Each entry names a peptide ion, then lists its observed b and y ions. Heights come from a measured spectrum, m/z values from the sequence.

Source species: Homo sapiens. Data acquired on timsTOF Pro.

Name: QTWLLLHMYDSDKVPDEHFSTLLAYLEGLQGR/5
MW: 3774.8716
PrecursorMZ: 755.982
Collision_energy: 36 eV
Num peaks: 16
360.199 25 y(3)
416.193 55 b(3)
473.283 22 y(4)
503.769 28 y(9)^2+
530.305 37 y(5)
659.347 100 y(6)
755.445 49 b(6)
772.431 21 y(7)
816.398 47 b(13)^2+
865.932 48 b(14)^2+
935.495 39 y(8)
971.972 26 b(16)^2+
1006.532 14 y(9)
1023.518 31 y(18)^2+
1295.643 24 y(23)^2+
1329.139 33 b(22)^2+

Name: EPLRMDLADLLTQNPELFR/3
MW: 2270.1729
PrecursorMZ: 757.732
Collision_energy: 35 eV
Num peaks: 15
521.255 100 b(9)^2+
564.314 45 y(4)
577.797 40 b(10)^2+
661.367 67 y(5)
684.863 26 b(12)^2+
775.410 46 y(6)
805.914 12 b(14)^2+
855.439 26 b(7)
903.468 63 y(7)
926.476 18 b(8)
1004.516 24 y(8)
1041.503 17 b(9)
1117.600 52 y(9)
1154.587 31 b(10)
1267.672 5 b(11)

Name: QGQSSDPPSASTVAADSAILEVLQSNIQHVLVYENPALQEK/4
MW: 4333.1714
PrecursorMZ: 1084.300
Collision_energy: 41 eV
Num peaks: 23
343.198 57 y(6)^2+
517.298 42 y(4)
546.272 83 y(9)^2+
603.237 44 b(6)
685.388 73 y(6)
797.342 9 b(8)
799.431 52 y(7)
884.374 56 b(9)
890.983 55 y(15)^2+
928.473 62 y(8)
991.521 54 y(17)^2+
1042.444 45 b(11)
1055.550 59 y(18)^2+
1091.537 37 y(9)
1112.092 82 y(19)^2+
1143.491 44 b(12)
1161.626 56 y(20)^2+
1190.605 61 y(10)
1226.148 100 y(21)^2+
1242.560 37 b(13)
1339.232 59 y(23)^2+
1499.661 23 b(16)
1511.298 40 y(27)^2+

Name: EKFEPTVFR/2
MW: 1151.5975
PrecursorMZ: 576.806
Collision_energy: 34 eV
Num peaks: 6
322.187 17 y(2)
405.213 84 b(3)
522.303 18 y(4)
619.356 100 y(5)
748.399 66 y(6)
895.467 77 y(7)

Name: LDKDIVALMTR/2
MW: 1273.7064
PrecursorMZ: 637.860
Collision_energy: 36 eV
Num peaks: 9
407.207 47 y(3)
472.240 78 b(4)
585.324 53 b(5)
591.328 42 y(5)
684.393 88 b(6)
690.397 54 y(6)
803.481 46 y(7)
918.508 100 y(8)
1046.603 12 y(9)

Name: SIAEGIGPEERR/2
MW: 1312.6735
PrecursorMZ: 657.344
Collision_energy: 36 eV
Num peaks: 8
272.160 75 b(3)
458.225 71 b(5)
589.305 59 y(4)
725.383 97 b(8)
743.379 100 y(6)
913.485 71 y(8)
1042.528 20 y(9)
1113.565 8 y(10)

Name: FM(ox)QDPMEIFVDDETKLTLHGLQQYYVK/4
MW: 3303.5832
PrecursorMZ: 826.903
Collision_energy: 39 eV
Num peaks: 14
538.197 96 b(4)
568.298 85 y(9)^2+
635.249 38 b(5)
766.290 53 b(6)
795.954 100 y(13)^2+
895.332 44 b(7)
978.442 9 b(16)^2+
998.531 57 y(8)
1008.417 12 b(8)
1026.026 75 y(17)^2+
1135.589 48 y(9)
1149.094 57 y(19)^2+
1369.580 9 b(11)
1590.900 53 y(13)

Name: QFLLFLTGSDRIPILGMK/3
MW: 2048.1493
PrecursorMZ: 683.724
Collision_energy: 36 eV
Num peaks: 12
389.218 26 b(3)
448.259 38 y(4)
593.834 79 y(11)^2+
644.358 81 y(12)^2+
658.396 35 y(6)
700.900 80 y(13)^2+
774.434 49 y(14)^2+
830.976 100 y(15)^2+
887.518 17 y(16)^2+
920.524 59 b(8)
1186.661 61 y(11)
1287.709 35 y(12)

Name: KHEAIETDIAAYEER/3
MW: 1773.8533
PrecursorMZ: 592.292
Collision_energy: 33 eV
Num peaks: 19
266.161 77 b(2)
304.162 63 y(2)
354.687 100 b(6)^2+
395.204 71 b(3)
433.204 75 y(3)
462.725 52 b(8)^2+
466.241 54 b(4)
519.267 66 b(9)^2+
554.785 99 b(10)^2+
579.325 99 b(5)
596.267 75 y(4)
667.305 71 y(5)
708.367 72 b(6)
738.342 39 y(6)
809.415 75 b(7)
851.426 29 y(7)
924.442 56 b(8)
966.453 79 y(8)
1196.543 30 y(10)

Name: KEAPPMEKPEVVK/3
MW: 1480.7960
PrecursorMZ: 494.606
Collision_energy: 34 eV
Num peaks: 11
286.176 7 y(5)^2+
329.182 100 b(3)
345.250 72 y(3)
474.292 58 y(4)
528.792 67 y(9)^2+
571.345 46 y(5)
577.318 82 y(10)^2+
654.328 43 b(6)
828.483 38 y(7)
911.466 50 b(8)
1056.576 28 y(9)

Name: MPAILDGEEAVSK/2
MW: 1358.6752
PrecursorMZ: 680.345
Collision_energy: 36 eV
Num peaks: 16
234.145 95 y(2)
300.138 71 b(3)
333.213 64 y(3)
404.250 36 y(4)
413.222 59 b(4)
526.306 64 b(5)
641.333 26 b(6)
662.336 66 y(6)
719.357 61 y(7)
834.384 100 y(8)
947.468 19 y(9)
1027.476 40 b(10)
1060.552 41 y(10)
1126.545 38 b(11)
1131.589 61 y(11)
1228.642 38 y(12)